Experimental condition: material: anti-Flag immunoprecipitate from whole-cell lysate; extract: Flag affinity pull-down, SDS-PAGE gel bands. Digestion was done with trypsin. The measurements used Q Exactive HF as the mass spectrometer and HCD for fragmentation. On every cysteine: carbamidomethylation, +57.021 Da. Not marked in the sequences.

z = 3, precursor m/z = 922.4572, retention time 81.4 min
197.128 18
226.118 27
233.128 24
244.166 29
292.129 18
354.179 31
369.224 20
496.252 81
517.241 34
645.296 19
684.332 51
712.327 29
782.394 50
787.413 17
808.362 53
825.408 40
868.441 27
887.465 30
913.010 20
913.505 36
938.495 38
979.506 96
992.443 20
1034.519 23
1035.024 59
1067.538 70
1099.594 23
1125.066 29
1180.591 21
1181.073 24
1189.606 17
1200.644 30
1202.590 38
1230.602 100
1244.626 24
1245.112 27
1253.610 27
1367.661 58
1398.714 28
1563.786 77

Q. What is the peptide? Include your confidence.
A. YPQQYQPSPLPVHYELLTDGYTR
Certainty: confident
Not ruled out: none

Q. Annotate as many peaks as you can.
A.
| m/z | ion |
|---|---|
| 197.128 | internal-PV |
| 226.118 | internal-PQ |
| 233.128 | a2 |
| 292.129 | internal-QY |
| 354.179 | internal-PQQ |
| 496.252 | y4 |
| 517.241 | b4 |
| 645.296 | internal-PQQYQ |
| 684.332 | y11^2 |
| 712.327 | y6 |
| 782.394 | y13^2 |
| 808.362 | b6 |
| 825.408 | y7 |
| 887.465 | y15^2 |
| 938.495 | y8 |
| 979.506 | y17^2 |
| 992.443 | b8 |
| 1035.024 | y18-NH3^2 |
| 1067.538 | y9 |
| 1125.066 | y19^2 |
| 1180.591 | y20-NH3^2 |
| 1202.590 | b10 |
| 1230.602 | y10 |
| 1367.661 | y11 |
| 1398.714 | b12 |
| 1563.786 | y13 |

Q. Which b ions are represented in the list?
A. b4, b6, b8, b10 and b12.